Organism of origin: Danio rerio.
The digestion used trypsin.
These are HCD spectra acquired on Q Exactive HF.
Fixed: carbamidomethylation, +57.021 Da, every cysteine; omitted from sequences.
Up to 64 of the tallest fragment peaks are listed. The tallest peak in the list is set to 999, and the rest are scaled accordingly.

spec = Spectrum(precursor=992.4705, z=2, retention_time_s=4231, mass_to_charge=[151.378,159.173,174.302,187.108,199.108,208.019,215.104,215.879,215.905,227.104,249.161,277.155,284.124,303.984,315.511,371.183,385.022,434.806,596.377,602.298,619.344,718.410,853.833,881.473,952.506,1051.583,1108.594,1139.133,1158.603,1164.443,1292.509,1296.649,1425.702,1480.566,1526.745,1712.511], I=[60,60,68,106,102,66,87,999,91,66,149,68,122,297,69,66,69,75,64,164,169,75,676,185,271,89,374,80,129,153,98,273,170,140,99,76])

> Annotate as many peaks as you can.
m/z 619.344: y6
m/z 718.410: y7
m/z 881.473: y8
m/z 952.506: y9
m/z 1051.583: y10
m/z 1108.594: y11
m/z 1296.649: y13
m/z 1425.702: y14
m/z 1526.745: y15
m/z 215.104: b2
m/z 187.108: a2

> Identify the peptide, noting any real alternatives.
- DVDQTEGMGVAYVSNSIAK, 99%

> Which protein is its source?
Gelsolin (gsna, A0A8M9P366), residues 346 to 364.

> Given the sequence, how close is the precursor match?
Calc. m/z 992.4700, error +0.5 ppm.